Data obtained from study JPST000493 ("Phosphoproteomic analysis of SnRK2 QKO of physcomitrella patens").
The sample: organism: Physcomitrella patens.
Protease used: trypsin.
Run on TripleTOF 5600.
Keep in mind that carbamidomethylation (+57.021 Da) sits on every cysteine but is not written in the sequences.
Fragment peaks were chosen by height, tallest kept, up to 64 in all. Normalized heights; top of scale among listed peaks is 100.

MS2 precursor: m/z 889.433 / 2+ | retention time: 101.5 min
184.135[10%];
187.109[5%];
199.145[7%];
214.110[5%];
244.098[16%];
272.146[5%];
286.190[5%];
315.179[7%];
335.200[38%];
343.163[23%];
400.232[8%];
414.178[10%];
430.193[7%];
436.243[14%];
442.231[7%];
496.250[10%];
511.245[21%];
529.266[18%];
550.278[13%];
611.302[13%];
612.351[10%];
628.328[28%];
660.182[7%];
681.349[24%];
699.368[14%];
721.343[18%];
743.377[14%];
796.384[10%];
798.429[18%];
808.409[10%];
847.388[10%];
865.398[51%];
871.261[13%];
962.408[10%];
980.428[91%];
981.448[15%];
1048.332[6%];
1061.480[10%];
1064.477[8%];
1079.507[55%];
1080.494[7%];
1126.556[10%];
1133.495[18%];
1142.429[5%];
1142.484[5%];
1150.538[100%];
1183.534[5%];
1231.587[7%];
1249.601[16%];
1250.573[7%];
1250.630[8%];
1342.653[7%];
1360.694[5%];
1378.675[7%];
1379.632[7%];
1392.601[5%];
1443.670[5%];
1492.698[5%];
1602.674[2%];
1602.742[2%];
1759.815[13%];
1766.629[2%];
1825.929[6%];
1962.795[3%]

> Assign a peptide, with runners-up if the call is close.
{"SVVNEVAVDGSGNNTSTK": "99%"}

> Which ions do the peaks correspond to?
* 187.109 = b2
* 199.145 = internal VV
* 343.163 = internal VNE
* 436.243 = y4
* 442.231 = internal VVNE
* 511.245 = b5-H2O
* 529.266 = b5
* 550.278 = y5
* 611.302 = b6-NH3
* 628.328 = b6
* 681.349 = b7-H2O
* 699.368 = b7
* 721.343 = y7
* 796.384 = y16²⁺
* 798.429 = b8
* 847.388 = y9-H2O
* 865.398 = y9
* 962.408 = y10-H2O
* 980.428 = y10
* 1061.480 = y11-H2O
* 1079.507 = y11
* 1133.495 = y12-NH3
* 1150.538 = y12
* 1231.587 = y13-H2O
* 1249.601 = y13
* 1443.670 = b15
* 1492.698 = y15